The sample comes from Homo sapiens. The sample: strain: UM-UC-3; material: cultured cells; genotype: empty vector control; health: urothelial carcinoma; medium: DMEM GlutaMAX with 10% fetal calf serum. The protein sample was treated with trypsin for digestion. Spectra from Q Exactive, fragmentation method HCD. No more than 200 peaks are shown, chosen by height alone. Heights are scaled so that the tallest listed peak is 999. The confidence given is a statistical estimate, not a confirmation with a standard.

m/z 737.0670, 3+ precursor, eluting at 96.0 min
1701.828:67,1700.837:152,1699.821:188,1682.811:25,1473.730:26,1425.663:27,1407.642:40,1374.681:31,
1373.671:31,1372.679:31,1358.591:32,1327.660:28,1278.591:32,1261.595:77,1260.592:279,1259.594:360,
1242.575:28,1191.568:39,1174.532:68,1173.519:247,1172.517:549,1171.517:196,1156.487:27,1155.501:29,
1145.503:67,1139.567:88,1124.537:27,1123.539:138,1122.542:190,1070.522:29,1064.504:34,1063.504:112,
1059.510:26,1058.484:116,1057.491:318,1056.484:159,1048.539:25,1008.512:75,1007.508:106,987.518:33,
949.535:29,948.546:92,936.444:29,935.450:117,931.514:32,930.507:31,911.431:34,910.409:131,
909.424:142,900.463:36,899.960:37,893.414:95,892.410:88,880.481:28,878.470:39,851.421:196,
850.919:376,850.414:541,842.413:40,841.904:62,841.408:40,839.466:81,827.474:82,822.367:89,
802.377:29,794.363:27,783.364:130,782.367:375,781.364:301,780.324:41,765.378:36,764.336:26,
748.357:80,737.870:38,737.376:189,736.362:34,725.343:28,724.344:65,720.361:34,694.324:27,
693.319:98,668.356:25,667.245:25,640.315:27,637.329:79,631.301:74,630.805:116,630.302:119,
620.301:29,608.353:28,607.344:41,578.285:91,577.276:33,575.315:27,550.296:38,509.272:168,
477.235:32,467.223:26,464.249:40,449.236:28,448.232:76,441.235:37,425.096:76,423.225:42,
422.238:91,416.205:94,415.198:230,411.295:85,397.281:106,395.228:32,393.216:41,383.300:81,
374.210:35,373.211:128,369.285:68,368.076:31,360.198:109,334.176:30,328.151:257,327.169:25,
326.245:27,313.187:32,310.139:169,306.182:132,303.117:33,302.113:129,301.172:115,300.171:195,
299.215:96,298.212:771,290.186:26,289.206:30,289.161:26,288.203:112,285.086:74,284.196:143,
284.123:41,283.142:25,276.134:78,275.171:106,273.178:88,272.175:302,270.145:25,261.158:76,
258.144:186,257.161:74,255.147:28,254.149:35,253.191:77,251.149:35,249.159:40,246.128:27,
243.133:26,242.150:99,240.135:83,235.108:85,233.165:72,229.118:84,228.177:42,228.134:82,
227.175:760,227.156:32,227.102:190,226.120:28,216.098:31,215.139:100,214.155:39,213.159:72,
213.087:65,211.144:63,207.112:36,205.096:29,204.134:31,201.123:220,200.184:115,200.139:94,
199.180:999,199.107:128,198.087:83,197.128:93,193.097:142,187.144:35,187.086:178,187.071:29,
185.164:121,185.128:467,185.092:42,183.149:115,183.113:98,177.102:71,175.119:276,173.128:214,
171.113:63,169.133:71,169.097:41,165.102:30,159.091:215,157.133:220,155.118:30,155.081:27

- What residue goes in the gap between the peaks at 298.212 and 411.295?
  The residue matching the gap of 113.083 is leucine or isoleucine (L/I), residue mass 113.084.

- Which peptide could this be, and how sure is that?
  ILALVPETIHDELQQSFQK
Assignment confidence: very strong, 99%

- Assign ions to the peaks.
  a2 (199.18) | a2 isotope (200.18) | b2 (227.18) | b2 isotope (228.18) | y2-H2O (257.16) | y2-NH3 (258.14) | y2 (275.17) | int ALV (284.20) | b3 (298.21) | b3 isotope (299.22) | int PET-H2O (310.14) | int PET (328.15) | a4 (383.30) | int LALV (397.28) | b4 (411.30) | y3 (422.24) | int PETI (441.24) | int TIHD (467.22) | y4 (509.27) | y5-NH3 (620.30) | y10²⁺ (630.30) | y10²⁺ isotope (630.81) | y10²⁺ 2nd isotope (631.30) | y5 (637.33) | int PETIHD (693.32) | int PETIHD isotope (694.32) | y6-NH3 (748.36) | y14-H2O²⁺ (841.41) | y14-NH3²⁺ (841.90) | y14-NH3²⁺ isotope (842.41) | y14²⁺ (850.41) | y14²⁺ isotope (850.92) | y14²⁺ 2nd isotope (851.42) | y7 (878.47) | y8 (1007.51) | y8 isotope (1008.51) | y9 (1122.54) | y9 isotope (1123.54) | y9 2nd isotope (1124.54) | y10-NH3 (1242.58) | y10 (1259.59) | y10 isotope (1260.59) | y10 2nd isotope (1261.60) | y11 (1372.68) | y11 isotope (1373.67) | y11 2nd isotope (1374.68) | y12 (1473.73) | y14-NH3 (1682.81) | y14 (1699.82) | y14 isotope (1700.84) | y14 2nd isotope (1701.83)

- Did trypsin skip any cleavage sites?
  No, none.

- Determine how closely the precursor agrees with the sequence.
  The m/z calculates to 737.0670, so the error is +0.1 ppm.

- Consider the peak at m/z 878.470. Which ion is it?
  The peak at m/z 878.470 belongs to y7, i.e. the last 7 residues (LQQSFQK), charge 1+.

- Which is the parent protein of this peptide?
  DNA primase small subunit (PRIM1, P49642), residues 243 to 261.